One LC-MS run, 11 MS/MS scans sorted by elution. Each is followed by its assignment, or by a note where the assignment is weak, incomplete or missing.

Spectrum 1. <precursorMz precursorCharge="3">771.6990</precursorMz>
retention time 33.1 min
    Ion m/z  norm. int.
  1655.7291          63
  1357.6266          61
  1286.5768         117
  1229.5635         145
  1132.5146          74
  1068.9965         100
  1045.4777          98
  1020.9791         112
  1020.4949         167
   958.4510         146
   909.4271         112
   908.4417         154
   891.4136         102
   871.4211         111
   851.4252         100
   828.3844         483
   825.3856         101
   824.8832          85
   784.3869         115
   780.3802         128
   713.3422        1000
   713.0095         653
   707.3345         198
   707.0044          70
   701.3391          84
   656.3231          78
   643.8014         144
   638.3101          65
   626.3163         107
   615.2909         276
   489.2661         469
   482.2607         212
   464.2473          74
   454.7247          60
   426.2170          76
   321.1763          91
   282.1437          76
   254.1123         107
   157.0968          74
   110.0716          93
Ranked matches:
1. SSPPSSIPSNAGPSSSSSAHPASSK picked at isotope +2 (confidence 0.99)
Peak identities:
110.0716  Imm-H
254.1123  b3-H2O
282.1437  internal-SPP
321.1763  y3
482.2607  internal-PPSSI
489.2661  y5
615.2909  y13(2+)
626.3163  y6
638.3101  b7-H2O
643.8014  y14(2+)
656.3231  b7
713.0095  y23(3+)
713.3422  y23(3+)+i
784.3869  y8
828.3844  y18(2+)
871.4211  y9
958.4510  y10
1020.4949  y22(2+)
1045.4777  y11
1068.9965  y23(2+)
1132.5146  y12
1229.5635  y13
1286.5768  y14
1357.6266  y15
1655.7291  y18

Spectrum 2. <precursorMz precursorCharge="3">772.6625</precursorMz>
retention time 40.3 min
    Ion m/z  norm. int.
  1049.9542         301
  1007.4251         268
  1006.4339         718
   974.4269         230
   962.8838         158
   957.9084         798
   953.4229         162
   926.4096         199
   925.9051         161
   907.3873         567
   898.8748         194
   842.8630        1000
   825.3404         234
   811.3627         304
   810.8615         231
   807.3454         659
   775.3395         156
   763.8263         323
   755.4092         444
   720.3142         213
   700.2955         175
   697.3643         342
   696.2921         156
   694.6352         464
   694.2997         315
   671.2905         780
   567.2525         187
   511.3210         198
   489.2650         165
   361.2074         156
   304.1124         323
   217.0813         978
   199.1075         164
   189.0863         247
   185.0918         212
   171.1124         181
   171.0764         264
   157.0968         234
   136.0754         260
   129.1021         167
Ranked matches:
1. TDSPTEASSGQWDKEESSM(ox)AR picked at isotope +1 (confidence 0.99)
Peak identities:
157.0968  internal-SP-CO
171.1124  internal-PT-CO
185.0918  internal-SP
189.0863  a2
199.1075  internal-PT
217.0813  b2
304.1124  b3
567.2525  y5
671.2905  y18(3+)
696.2921  y6
720.3142  y12(2+)
763.8263  y13(2+)
807.3454  y14(2+)
810.8615  y15-CH4SO(2+)
811.3627  y15-CH4SO(2+)+i
825.3404  y7
842.8630  y15(2+)
898.8748  y16-NH3(2+)
907.3873  y16(2+)
925.9051  y17-CH4SO(2+)
926.4096  y17-CH4SO(2+)+i
953.4229  y8
957.9084  y17(2+)
1006.4339  y18(2+)
1049.9542  y19(2+)

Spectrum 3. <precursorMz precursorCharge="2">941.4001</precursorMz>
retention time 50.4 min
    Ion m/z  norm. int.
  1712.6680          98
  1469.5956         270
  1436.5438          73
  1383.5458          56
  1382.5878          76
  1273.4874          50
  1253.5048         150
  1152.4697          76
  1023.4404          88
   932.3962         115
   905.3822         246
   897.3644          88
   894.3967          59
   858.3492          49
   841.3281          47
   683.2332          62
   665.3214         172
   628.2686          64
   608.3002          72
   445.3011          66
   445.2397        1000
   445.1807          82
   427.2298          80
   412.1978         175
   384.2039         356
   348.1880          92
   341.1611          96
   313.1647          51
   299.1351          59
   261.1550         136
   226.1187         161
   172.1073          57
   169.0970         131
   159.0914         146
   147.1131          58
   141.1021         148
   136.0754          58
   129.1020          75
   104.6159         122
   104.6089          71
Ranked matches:
1. APGWSETEENDGYPSGGK picked at isotope +1 (confidence 0.99)
Peak identities:
129.1020  y1-H2O
136.0754  Imm-Y
141.1021  a2
147.1131  y1
159.0914  Imm-W
169.0970  b2
226.1187  b3
261.1550  y3
299.1351  internal-PSGG
341.1611  internal-PGW
348.1880  y4
384.2039  a4
412.1978  b4
427.2298  y5-H2O
445.2397  y5
608.3002  y6
628.2686  b6
665.3214  y7
858.3492  b8
894.3967  y9
905.3822  y17(2+)
932.3962  precursor-NH3(2+)
1023.4404  y10
1152.4697  y11
1253.5048  y12
1273.4874  b12
1382.5878  y13
1436.5438  b13
1469.5956  y14

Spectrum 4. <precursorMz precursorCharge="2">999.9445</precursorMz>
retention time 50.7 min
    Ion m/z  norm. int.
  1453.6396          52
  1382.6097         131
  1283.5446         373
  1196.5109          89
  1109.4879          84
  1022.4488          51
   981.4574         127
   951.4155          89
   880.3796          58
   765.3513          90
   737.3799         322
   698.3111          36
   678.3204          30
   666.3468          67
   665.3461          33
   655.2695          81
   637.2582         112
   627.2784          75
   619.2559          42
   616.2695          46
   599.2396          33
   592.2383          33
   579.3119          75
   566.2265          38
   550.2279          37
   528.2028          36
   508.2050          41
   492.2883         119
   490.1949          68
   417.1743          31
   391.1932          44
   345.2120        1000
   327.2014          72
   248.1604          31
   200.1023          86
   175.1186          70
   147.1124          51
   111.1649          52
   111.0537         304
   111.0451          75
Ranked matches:
1. AQSGSNAVSSSAADSWTSER picked at isotope +1 (confidence 0.99)
Peak identities:
175.1186  y1
200.1023  b2
391.1932  y3
490.1949  internal-DSWT
528.2028  b6-NH3
599.2396  b7-NH3
616.2695  b7
678.3204  y5
698.3111  b8-NH3
765.3513  y6
880.3796  y7
951.4155  y8
1022.4488  y9
1109.4879  y10
1196.5109  y11
1283.5446  y12
1382.6097  y13
1453.6396  y14

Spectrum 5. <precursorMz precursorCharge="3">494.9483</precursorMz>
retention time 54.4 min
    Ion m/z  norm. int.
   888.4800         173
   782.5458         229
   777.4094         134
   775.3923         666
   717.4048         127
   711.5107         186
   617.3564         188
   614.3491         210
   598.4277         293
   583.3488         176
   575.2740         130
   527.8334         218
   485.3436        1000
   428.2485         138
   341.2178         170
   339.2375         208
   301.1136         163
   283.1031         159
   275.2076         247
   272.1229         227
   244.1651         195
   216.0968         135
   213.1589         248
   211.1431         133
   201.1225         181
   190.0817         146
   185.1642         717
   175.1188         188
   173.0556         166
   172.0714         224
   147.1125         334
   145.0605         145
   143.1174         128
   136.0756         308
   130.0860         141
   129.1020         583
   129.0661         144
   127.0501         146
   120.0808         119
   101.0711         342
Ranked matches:
1. N(deam)GQQGSQALLPLKK (confidence 0.90)
2. NGQ(deam)QGSQALLPLKK (confidence 0.05)
The peaks do not settle the modification site.
Peak identities for the first candidate:
101.0711  Imm-Q
129.1020  y1-H2O
130.0860  y1-NH3
145.0605  a2
147.1125  y1
173.0556  b2
275.2076  y2
283.1031  b3-H2O
301.1136  b3
339.2375  internal-PLK
485.3436  y4
527.8334  y10(2+)
583.3488  y11-NH3(2+)
598.4277  y5
711.5107  y6
782.5458  y7

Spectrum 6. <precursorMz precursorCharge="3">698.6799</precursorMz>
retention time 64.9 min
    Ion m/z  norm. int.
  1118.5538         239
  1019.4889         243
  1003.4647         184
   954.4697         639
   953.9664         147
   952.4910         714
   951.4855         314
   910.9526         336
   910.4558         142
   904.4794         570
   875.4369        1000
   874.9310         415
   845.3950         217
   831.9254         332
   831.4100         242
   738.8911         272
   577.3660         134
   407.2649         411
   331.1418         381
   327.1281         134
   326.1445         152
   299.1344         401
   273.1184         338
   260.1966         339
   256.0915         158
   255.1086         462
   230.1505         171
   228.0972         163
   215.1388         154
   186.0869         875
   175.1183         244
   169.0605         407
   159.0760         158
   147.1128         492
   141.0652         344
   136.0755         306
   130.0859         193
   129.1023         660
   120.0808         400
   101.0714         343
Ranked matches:
1. ANSASGEGATKVDPDDAVFLK picked at isotope +2 (confidence 0.99)
Peak identities:
120.0808  Imm-F
129.1023  y1-H2O
130.0859  y1-NH3
141.0652  internal-SA-H2O
147.1128  y1
159.0760  internal-SA
169.0605  b2-NH3
186.0869  b2
230.1505  internal-TK
255.1086  b3-H2O
256.0915  b3-NH3
260.1966  y2
273.1184  b3
326.1445  b4-H2O
327.1281  b4-NH3
407.2649  y3
577.3660  y5
831.4100  y16(2+)
874.9310  y17(2+)
875.4369  y17(2+)+i
904.4794  y8
910.4558  y18(2+)
910.9526  y18(2+)+i
953.9664  y19(2+)
954.4697  y19(2+)+i
1019.4889  y9
1118.5538  y10

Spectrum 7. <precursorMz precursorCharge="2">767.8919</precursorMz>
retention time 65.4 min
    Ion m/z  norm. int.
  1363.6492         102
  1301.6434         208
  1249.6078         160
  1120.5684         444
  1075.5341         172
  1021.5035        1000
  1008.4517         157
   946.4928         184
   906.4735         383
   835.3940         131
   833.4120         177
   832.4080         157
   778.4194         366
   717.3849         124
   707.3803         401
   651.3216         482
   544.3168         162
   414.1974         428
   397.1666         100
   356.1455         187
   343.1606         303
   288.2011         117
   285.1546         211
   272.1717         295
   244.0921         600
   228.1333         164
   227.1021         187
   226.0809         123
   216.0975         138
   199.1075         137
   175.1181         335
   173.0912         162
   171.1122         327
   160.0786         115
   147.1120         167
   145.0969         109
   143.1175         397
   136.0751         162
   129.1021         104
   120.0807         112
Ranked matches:
1. AVNEVDQAYNAALR picked at isotope +1 (confidence 0.99)
Peak identities:
136.0751  Imm-Y
143.1175  a2
171.1122  b2
175.1181  y1
216.0975  internal-NE-CO
226.0809  internal-NE-H2O
244.0921  internal-NE
285.1546  b3
288.2011  y2
343.1606  internal-VNE
397.1666  b4-NH3
414.1974  b4
544.3168  y5
707.3803  y6
778.4194  y7
906.4735  y8
1021.5035  y9
1120.5684  y10
1249.6078  y11
1363.6492  y12

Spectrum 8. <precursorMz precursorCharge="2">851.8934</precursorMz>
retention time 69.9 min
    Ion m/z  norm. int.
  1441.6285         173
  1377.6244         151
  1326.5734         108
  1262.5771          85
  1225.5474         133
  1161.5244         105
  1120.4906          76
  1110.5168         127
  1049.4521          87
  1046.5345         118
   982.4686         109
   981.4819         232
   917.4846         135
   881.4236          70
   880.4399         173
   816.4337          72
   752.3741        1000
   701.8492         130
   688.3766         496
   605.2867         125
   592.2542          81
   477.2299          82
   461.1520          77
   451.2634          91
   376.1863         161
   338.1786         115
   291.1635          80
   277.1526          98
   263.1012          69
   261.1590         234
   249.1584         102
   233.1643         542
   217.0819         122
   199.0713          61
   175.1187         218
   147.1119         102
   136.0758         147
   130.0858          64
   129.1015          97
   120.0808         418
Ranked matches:
1. LFDTDETQPGM(ox)IYR picked at isotope +1 (confidence 0.70)
2. LFDTDETQP(ox)GMIYR picked at isotope +1 (confidence 0.25)
The peaks do not settle the modification site.
Peak identities for the first candidate:
120.0808  Imm-F
136.0758  Imm-Y
175.1187  y1
199.0713  internal-DT-H2O
217.0819  internal-DT
233.1643  a2
249.1584  internal-IY-CO
261.1590  b2
263.1012  internal-FD
277.1526  internal-IY
338.1786  y2
376.1863  b3
451.2634  y3
461.1520  internal-DTDE
477.2299  b4
592.2542  b5
688.3766  y6-CH4SO
752.3741  y6
816.4337  y7-CH4SO
880.4399  y7
917.4846  y8-CH4SO
981.4819  y8
1110.5168  y9
1225.5474  y10
1326.5734  y11
1377.6244  y12-CH4SO
1441.6285  y12

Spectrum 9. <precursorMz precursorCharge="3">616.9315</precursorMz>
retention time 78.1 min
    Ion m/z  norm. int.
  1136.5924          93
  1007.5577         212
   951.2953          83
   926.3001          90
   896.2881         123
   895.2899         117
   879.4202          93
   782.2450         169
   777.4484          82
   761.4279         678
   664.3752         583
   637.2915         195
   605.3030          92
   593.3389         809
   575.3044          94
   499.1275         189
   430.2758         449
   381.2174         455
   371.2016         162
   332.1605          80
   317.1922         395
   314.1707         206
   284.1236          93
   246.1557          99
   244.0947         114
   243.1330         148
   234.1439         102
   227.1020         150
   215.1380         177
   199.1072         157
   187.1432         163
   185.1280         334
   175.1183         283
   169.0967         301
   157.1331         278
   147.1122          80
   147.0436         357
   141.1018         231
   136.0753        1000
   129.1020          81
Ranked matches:
1. LAEMPADSGYPAYLAAR and an iron(III) ion in place of three protons (+52.911 Da), position not fixed by the fragments (confidence 0.90)
Peak identities:
136.0753  Imm-Y
141.1018  internal-PA-CO
157.1331  a2
169.0967  internal-PA
175.1183  y1
185.1280  b2
246.1557  y2
314.1707  b3
317.1922  y3
332.1605  internal-YPA
381.2174  y7(2+)
430.2758  y4
593.3389  y5
664.3752  y6
761.4279  y7

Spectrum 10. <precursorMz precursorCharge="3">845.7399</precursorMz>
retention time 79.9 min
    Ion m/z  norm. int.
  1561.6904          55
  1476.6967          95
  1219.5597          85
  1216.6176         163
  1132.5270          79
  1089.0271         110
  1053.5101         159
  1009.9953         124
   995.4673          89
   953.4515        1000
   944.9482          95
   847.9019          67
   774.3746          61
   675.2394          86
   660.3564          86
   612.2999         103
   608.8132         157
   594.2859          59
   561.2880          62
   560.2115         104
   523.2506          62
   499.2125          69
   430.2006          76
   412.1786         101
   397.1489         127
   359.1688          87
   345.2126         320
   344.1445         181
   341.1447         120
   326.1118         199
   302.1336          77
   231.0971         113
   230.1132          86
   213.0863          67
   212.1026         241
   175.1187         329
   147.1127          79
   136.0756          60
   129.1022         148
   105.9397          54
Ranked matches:
1. GATEASLPNFAGSLSHGYDVSEPTK (confidence 0.99)
Peak identities:
129.1022  y1-H2O
136.0756  Imm-Y
147.1127  y1
212.1026  b3-H2O
213.0863  internal-TE-H2O
230.1132  b3
231.0971  internal-TE
302.1336  internal-ATE
341.1447  b4-H2O
345.2126  y3
359.1688  internal-PNF
412.1786  b5-H2O
499.2125  b6-H2O
561.2880  y5
612.2999  b7-H2O
660.3564  y6
774.3746  y15(2+)
847.9019  y16(2+)
953.4515  y18(2+)
995.4673  y9
1009.9953  y19(2+)
1053.5101  y20(2+)
1089.0271  y21(2+)
1132.5270  y10
1219.5597  y11
1476.6967  y14

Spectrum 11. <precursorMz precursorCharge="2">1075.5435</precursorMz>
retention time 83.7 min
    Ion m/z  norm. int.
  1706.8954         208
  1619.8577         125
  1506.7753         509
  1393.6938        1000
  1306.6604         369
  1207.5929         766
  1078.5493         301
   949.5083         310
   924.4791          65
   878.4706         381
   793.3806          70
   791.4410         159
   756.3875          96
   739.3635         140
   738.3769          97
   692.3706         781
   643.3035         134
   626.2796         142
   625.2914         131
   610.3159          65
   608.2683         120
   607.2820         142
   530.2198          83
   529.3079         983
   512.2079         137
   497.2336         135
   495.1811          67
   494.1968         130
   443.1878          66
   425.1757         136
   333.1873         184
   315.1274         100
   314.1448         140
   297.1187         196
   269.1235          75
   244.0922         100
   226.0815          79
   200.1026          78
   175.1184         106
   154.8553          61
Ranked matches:
1. ENAQSLLSVEEASVYPVSAR picked at isotope +1 (confidence 0.99)
Peak identities:
175.1184  y1
200.1026  internal-AQ
226.0815  b2-H2O
244.0922  b2
297.1187  b3-H2O
314.1448  internal-NAQ
315.1274  b3
333.1873  y3
425.1757  b4-H2O
443.1878  b4
512.2079  b5-H2O
529.3079  y5
530.2198  b5
625.2914  b6-H2O
626.2796  b6-NH3
643.3035  b6
692.3706  y6
738.3769  b7-H2O
739.3635  b7-NH3
756.3875  b7
791.4410  y7
878.4706  y8
924.4791  b9-H2O
949.5083  y9
1078.5493  y10
1207.5929  y11
1306.6604  y12
1393.6938  y13
1506.7753  y14
1619.8577  y15
1706.8954  y16

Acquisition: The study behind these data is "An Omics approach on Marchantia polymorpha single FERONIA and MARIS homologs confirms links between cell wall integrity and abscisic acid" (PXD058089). The sample originates from Marchantia polymorpha. Sample details: run type: fraction series; material: thallus with rhizoids; pooled conditions: Tak-1, Tak-2, Mpfer-1, Mpmri-1; extract: strong cation exchange fractionation; fraction: SCX fraction 5. The proteins were cleaved with trypsin. The fragmentation method was HCD, and the measurements were made on Q Exactive Plus.